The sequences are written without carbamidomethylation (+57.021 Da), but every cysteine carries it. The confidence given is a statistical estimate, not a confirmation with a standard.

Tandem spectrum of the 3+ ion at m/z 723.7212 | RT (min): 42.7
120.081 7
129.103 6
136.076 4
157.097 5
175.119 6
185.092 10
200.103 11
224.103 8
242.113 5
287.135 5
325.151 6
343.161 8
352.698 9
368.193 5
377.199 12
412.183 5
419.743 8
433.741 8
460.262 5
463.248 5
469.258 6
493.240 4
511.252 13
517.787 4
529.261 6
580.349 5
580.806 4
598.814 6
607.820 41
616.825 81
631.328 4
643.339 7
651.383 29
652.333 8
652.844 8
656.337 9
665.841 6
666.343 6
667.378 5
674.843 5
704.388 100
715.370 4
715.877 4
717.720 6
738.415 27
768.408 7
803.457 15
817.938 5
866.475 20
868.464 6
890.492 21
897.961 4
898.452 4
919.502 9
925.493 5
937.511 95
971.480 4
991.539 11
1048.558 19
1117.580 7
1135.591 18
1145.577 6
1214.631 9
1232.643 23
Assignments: y1 = 175.119; y3 = 460.262; y5 = 704.388; y5++ = 352.698; y6 = 803.457; y7 = 890.492; y8 = 991.539; y9 = 1048.558; y10 = 1135.591; y11 = 1232.643; y11++ = 616.825; b2 = 200.103; b3 = 287.135; b7 = 656.337; b8++ = 377.199; b9 = 866.475; b9++ = 433.741; b10 = 937.511; b10++ = 469.258; b11++ = 517.787; y10-H2O = 1117.580; y11-H2O = 1214.631; y11-H2O++ = 607.820; y12-H2O++ = 643.339; b8-H2O++ = 368.193; b10-H2O = 919.502; b13-H2O++ = 580.806; b14-H2O++ = 631.328; b15-H2O++ = 674.843; p-H2O+++ = 717.720; internal SP-CO = 157.097; internal SP = 185.092; internal GSP-H2O = 224.103; internal GSP = 242.113; internal PSGT = 343.161; internal PSGTSV = 529.261; internal PKGSPL = 580.349; imm F = 120.081
ID: AQSPKGSPLAPSGTSVPFWVR
Certainty: almost certain, 99%
PTMs: none | Explained intensity: 76% | Observed mass: 2168.142 Da | Stretches of unproven order: A1-Q2, P4-S7, P17-F18, W19-V20

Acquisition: Conditions of this sample: run type: standard. Fragmentation type: HCD. The sample consists of synthetic peptides.